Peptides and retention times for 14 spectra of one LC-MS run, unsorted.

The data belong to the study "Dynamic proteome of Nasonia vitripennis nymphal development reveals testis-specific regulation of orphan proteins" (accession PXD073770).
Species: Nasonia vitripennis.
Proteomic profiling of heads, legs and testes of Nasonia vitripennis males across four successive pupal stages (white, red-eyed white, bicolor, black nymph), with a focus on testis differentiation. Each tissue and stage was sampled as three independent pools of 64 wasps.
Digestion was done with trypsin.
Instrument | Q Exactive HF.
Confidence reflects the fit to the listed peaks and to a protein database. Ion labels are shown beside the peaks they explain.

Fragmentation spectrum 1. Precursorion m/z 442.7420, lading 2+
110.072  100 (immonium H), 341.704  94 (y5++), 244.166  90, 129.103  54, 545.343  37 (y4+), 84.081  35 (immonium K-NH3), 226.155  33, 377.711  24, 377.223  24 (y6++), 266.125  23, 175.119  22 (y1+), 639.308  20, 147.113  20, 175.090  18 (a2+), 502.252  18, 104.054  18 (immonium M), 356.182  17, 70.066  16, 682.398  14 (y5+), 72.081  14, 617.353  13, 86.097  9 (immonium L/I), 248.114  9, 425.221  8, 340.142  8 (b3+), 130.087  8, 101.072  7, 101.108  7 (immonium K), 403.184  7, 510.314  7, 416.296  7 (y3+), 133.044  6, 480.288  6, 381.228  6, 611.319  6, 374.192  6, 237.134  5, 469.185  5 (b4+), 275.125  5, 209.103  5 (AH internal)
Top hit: MAHELKR - 0.99
RT: 7.3 min

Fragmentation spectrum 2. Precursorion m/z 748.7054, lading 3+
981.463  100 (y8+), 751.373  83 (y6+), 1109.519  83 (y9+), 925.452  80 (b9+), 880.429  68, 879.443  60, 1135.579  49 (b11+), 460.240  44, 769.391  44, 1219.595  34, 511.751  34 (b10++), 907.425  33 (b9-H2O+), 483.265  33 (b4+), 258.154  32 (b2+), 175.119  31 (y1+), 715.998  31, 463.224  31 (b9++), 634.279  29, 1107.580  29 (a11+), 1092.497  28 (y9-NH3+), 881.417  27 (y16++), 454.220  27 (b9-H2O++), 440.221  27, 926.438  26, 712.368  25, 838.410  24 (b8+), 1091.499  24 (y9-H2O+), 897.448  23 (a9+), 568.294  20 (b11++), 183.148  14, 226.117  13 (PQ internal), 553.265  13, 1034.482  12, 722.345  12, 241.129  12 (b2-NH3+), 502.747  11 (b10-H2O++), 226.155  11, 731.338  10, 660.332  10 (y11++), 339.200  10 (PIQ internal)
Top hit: TRPQPSGNSPIQTEGQEYVR - 0.99
RT: 34.8 min

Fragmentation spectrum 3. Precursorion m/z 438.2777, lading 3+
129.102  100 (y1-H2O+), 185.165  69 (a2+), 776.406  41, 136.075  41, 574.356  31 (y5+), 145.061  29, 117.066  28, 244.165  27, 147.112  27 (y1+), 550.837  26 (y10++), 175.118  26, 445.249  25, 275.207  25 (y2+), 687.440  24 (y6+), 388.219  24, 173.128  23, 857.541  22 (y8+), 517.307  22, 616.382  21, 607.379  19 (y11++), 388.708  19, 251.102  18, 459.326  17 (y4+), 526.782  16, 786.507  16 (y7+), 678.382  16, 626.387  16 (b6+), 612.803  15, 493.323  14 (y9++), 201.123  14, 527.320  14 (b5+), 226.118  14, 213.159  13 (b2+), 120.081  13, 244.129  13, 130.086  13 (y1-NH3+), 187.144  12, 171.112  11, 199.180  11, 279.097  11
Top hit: VIDKAVIDAIKK - 0.99
RT: 37.8 min

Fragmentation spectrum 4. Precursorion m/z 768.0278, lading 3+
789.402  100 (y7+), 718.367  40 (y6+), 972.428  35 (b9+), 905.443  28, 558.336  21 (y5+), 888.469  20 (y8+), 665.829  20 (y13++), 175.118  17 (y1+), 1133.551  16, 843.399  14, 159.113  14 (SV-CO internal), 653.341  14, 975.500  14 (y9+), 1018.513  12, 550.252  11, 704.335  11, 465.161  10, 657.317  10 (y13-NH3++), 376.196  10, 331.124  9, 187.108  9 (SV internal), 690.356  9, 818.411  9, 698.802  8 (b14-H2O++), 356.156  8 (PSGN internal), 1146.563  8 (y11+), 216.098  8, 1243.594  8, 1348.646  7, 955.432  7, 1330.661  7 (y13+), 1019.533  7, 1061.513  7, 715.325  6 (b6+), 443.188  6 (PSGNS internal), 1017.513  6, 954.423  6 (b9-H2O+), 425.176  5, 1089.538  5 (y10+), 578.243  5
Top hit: LKDDQDGAEPSGNSVAC[+57.0215]GNLVR - 0.99
RT: 35.7 min

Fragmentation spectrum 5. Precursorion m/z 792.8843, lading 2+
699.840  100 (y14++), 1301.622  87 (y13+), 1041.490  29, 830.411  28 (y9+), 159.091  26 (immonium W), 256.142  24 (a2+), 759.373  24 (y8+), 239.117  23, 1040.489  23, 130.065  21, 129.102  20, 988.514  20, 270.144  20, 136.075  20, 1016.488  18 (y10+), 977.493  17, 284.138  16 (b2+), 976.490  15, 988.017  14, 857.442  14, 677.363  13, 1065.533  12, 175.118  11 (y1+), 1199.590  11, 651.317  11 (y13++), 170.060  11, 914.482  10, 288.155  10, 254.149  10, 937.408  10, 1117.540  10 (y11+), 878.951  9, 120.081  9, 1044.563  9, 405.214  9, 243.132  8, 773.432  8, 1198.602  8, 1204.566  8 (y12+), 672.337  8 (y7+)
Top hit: WPPSTWASSGGAQPR - 0.99
RT: 54.1 min

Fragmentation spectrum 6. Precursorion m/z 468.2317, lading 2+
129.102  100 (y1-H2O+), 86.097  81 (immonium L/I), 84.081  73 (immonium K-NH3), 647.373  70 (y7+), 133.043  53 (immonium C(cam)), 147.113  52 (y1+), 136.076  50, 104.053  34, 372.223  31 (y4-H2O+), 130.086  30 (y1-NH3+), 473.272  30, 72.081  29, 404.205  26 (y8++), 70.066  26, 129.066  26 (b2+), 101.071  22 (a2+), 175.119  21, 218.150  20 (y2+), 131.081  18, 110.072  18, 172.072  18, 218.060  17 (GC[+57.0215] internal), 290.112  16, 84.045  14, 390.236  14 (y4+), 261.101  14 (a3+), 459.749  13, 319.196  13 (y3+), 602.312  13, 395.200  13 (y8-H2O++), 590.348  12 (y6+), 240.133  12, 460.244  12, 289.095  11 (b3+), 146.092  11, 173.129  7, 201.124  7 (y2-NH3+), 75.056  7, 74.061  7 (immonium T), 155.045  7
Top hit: AGC[+57.0215]GSLATAK - 0.90
RT: 13.9 min

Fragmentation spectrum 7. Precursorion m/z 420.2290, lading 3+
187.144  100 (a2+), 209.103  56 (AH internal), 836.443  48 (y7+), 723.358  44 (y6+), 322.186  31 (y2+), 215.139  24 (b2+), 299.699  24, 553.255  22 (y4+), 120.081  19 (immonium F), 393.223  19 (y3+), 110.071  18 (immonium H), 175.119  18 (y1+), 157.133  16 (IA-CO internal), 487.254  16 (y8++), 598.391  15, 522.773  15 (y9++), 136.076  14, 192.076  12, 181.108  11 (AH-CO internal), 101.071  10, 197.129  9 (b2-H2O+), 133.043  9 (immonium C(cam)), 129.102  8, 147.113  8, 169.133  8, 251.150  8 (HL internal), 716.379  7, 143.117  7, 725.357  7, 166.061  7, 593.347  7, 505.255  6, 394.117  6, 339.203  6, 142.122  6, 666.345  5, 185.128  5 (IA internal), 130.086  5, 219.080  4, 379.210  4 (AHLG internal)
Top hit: TIAHLGLC[+57.0215]AFR - 0.99
RT: 53.0 min

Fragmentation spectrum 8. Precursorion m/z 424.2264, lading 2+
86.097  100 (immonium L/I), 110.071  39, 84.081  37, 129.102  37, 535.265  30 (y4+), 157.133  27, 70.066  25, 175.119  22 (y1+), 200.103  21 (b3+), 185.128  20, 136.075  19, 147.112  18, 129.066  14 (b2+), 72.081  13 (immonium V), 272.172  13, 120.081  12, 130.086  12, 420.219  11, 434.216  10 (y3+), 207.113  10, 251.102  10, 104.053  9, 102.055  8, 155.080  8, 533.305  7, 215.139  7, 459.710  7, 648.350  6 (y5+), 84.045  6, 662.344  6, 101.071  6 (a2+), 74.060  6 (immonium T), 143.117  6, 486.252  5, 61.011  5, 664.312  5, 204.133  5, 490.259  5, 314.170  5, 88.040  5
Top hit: AGALTVC[+57.0215]R - 0.99
RT: 23.4 min

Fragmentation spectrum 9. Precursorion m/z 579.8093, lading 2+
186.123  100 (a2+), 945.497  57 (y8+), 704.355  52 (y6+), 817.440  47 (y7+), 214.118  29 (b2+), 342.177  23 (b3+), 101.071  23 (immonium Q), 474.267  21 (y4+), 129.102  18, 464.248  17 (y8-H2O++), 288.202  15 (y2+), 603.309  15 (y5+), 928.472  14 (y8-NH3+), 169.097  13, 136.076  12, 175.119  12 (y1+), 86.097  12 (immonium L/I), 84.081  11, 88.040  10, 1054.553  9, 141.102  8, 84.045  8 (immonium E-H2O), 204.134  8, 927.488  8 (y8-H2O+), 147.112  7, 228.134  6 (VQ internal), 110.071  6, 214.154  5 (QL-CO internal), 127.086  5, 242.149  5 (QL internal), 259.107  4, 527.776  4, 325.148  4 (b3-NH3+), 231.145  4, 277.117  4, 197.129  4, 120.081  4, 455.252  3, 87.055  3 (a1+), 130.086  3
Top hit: NVQLTEGEIR - 0.99
RT: 38.9 min

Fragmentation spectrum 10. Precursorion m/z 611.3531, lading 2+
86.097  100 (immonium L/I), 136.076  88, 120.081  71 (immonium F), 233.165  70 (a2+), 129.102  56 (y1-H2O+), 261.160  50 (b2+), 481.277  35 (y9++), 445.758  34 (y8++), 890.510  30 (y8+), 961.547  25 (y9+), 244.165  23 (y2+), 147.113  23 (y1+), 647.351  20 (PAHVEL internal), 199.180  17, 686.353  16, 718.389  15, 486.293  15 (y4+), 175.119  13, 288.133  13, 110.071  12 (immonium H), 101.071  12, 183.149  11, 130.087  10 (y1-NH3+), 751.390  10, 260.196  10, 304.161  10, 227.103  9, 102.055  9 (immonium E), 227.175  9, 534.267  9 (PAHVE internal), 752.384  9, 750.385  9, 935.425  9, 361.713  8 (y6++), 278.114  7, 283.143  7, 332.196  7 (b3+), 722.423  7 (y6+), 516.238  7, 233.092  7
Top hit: FIAPAHVELPK - 0.99
RT: 49.2 min

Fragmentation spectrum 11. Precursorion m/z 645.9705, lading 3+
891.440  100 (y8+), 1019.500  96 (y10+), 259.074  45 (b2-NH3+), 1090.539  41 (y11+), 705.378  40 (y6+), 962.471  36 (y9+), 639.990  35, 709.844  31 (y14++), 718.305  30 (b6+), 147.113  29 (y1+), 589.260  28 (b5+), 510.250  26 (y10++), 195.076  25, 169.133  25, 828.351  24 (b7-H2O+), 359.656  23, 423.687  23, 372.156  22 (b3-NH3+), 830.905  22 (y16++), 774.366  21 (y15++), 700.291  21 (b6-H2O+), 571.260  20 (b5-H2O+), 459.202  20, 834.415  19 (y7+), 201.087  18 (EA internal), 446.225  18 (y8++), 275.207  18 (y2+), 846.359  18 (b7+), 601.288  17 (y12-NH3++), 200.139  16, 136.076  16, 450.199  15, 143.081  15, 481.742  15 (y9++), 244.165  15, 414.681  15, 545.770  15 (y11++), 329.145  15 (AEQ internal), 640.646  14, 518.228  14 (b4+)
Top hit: QM[+15.9949]LEAEQAGAGESDEVKK - 0.99
RT: 22.3 min

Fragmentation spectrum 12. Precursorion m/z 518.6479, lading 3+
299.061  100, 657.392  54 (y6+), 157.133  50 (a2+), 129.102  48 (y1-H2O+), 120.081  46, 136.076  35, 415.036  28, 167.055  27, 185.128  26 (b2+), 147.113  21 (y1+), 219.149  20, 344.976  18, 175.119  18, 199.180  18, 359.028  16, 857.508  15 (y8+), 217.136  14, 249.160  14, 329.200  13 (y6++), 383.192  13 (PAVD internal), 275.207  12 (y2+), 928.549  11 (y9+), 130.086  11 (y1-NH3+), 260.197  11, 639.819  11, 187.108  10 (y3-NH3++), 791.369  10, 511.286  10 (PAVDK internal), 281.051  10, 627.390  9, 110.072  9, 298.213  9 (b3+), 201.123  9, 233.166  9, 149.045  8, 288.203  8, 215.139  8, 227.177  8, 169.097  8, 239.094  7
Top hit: ALILNTATVPAVDKK - 0.99
RT: 50.6 min

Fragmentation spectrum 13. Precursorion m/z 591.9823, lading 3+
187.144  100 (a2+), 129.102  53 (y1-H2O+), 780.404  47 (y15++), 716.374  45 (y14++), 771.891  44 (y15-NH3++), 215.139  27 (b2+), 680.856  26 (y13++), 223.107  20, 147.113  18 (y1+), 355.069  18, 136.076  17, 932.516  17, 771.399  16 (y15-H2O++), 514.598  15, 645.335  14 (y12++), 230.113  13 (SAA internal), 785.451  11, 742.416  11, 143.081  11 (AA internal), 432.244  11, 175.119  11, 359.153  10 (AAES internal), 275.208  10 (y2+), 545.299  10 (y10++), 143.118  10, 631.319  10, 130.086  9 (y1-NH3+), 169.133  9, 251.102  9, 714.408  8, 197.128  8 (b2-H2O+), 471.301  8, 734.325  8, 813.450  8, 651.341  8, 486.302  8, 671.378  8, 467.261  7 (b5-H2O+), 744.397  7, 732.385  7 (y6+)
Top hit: TLQAAAESAAKAEQEKK - 0.99
RT: 28.5 min

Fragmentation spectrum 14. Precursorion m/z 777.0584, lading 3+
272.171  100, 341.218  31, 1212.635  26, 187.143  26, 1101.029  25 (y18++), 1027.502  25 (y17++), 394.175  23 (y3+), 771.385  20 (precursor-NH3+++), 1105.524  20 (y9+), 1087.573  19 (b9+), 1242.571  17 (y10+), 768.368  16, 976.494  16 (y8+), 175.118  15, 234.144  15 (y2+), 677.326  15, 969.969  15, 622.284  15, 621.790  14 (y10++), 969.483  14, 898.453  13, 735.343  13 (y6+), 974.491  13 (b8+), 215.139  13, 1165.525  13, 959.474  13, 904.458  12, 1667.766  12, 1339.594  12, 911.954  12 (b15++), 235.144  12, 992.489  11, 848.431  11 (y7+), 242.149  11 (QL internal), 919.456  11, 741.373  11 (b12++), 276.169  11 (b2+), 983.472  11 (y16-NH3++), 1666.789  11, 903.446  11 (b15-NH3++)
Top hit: KFAEQLQELHEQLNNIC[+57.0215]SK - 0.99
RT: 63.6 min